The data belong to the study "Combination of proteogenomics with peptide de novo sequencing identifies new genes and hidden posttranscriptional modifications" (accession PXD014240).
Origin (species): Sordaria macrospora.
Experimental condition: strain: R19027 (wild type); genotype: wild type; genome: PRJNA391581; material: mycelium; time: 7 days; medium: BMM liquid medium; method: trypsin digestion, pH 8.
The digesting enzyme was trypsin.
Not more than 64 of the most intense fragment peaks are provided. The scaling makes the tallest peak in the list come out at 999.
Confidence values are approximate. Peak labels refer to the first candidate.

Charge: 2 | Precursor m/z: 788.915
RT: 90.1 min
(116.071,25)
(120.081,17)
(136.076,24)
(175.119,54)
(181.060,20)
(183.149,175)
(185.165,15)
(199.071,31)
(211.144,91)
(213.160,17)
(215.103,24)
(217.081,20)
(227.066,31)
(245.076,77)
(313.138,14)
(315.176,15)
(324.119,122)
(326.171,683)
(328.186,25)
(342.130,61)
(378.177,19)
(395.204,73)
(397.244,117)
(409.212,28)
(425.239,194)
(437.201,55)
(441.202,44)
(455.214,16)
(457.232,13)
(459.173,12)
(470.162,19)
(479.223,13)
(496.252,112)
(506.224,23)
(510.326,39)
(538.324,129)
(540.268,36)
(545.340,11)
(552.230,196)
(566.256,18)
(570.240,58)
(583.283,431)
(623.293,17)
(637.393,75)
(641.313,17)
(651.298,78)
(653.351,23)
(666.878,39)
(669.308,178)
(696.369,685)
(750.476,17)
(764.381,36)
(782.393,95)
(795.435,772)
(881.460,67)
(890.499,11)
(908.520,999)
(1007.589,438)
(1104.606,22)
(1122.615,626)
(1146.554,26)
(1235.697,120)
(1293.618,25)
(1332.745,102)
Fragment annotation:
mz,ion
175.12,y1 +R
395.20,y3 +GY
496.25,y4 +T
583.28,y5 +S
696.37,y6 +L
795.44,y7 +V
908.52,y8 +L
1007.59,y9 +V
1122.62,y10 +D
1235.70,y11 +L
1332.75,y12 +P
666.88,y12++
245.08,b2 +ED
342.13,b3 +P
455.21,b4 +L
570.24,b5 +D
669.31,b6 +V
782.39,b7 +L
881.46,b8 +V
378.18,y3-NH3
479.22,y4-NH3
566.26,y5-NH3
1104.61,y10-H2O
227.07,b2-H2O
324.12,b3-H2O
437.20,b4-H2O
552.23,b5-H2O
651.30,b6-H2O
764.38,b7-H2O
217.08,a2
641.31,a6
183.15,int(PL-CO)
185.17,int(VL-CO)
211.14,int(PL)
213.16,int(VL)
215.10,int(DV)
326.17,int(DPL)
328.19,int(LDV)
425.24,int(PLDV)
538.32,int(PLDVL)
637.39,int(PLDVLV)
136.08,imm Y
Call: EDPLDVLVLSTGYR
Estimated confidence: secure, 99%
Chemical formula: C70H113N17O24 | Explained intensity: 92% | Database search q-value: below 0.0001 | Taxon: Sordaria macrospora | Residues whose order the peaks leave open: E1-D2, G12-Y13